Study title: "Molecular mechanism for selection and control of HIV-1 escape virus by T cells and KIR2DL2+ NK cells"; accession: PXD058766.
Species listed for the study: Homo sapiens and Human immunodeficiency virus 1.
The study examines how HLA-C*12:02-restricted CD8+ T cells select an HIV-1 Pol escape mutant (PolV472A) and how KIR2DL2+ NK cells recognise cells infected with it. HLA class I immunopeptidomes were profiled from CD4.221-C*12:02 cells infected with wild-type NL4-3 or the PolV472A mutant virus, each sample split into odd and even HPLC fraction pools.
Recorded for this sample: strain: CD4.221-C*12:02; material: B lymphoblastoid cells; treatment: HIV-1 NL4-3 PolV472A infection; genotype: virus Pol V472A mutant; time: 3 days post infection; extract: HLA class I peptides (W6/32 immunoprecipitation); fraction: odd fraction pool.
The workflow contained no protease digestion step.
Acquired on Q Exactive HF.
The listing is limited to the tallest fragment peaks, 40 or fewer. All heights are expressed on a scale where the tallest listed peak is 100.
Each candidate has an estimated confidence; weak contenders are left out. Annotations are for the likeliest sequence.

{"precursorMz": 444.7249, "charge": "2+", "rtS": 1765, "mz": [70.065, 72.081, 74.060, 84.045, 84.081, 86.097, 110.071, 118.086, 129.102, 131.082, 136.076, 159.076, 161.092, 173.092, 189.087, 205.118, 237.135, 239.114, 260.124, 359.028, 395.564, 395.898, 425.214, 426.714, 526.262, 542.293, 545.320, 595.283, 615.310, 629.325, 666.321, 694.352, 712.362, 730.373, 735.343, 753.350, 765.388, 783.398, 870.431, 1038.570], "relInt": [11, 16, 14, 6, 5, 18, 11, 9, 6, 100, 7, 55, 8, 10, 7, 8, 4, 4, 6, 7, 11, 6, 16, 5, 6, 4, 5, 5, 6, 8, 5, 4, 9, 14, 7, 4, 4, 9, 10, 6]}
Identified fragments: y1 118.09; y2 205.12; y5 542.29; y6 629.33; y7 730.37; b2 159.08; b3 260.12; y4-H2O 425.21; y7-H2O 712.36; y8-H2O 783.40; b7-H2O 666.32; b8-H2O 753.35; a2 131.08; TS-CO internal 161.09; AT internal 173.09; TS internal 189.09; VH internal 237.14; HT internal 239.11; immonium V 72.08; immonium T 74.06; immonium H 110.07
Best match: SATSVHTSV
Estimated confidence: very high, 99%
Mods: none; Molecular formula: C36H61N11O15; Error: +0.4 ppm; Matched intensity: 70%; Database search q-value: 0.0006; From protein: Phosphatidylinositol-3-phosphate phosphatase MTMR1 (MTMR1, Q13613); Protein positions: 657-665; Observed mass: 887.435 Da; Residues whose order the peaks leave open: S1-A2, V5-T7